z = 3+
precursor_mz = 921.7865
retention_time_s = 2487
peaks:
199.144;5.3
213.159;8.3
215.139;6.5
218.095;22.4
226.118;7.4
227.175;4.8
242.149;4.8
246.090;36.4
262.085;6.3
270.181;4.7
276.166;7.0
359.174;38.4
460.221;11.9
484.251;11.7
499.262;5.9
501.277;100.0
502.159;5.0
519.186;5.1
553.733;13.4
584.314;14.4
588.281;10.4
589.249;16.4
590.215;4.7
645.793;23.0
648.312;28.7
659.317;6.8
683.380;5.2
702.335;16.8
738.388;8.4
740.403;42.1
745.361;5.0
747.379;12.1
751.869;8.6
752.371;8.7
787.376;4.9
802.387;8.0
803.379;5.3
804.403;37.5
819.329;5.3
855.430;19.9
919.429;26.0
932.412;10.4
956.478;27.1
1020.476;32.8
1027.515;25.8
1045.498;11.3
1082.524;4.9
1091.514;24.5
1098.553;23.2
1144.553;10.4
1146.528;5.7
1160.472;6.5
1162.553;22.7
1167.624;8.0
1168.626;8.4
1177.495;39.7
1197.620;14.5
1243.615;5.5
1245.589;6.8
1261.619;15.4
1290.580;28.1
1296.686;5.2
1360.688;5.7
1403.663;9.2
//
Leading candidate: NMITGAAQM(ox)DGAILVVAATDGVM(ox)PQTR
ID confidence: 99%
Alternatives: none close
Elemental formula: C114H195N33O40S3 | Precursor error: -0.9 ppm | Matched intensity: 78% | Bond coverage: 19 of 26 | Species: Coprothermobacter proteolyticus | Precursor neutral mass: 2762.338 Da | Order not shown by the fragments: N1-M2, G5-A6, M9-A12, P24-Q25, T26-R27
Interpreted peaks:
internal-VV	199.14
internal-LV	213.16
internal-IT	215.14
a2+	218.10
internal-PQ	226.12
internal-IL	227.18
internal-GAI	242.15
b2+	246.09
internal-VVA	270.18
y2+	276.17
b3+	359.17
b4+	460.22
y4-NH3+	484.25
y4+	501.28
y5-CH4SO+	584.31
b6+	588.28
y5+	648.31
b7+	659.32
y6-CH4SO+	683.38
y7-CH4SO+	740.40
y6+	747.38
b8+	787.38
y7+	804.40
y8-CH4SO+	855.43
y8+	919.43
y9-CH4SO+	956.48
y9+	1020.48
y10-CH4SO+	1027.52
y10+	1091.51
y11-CH4SO+	1098.55
b12-NH3+	1160.47
y11+	1162.55
b12+	1177.50
y12-CH4SO+	1197.62
y12-H2O+	1243.62
y12+	1261.62
b13+	1290.58
y13-CH4SO+	1296.69
y13+	1360.69
b14+	1403.66

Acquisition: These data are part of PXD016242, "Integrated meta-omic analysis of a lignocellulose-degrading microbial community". Sample details: organism: SEM1b microbial consortium (Ruminiclostridium thermocellum, Coprothermobacter proteolyticus, Methanothermobacter thermautotrophicus and others); material: cells from culture; medium: spruce cellulose medium; time: 18 h. The proteins underwent trypsin digestion. Recorded with HCD fragmentation (instrument: Q Exactive).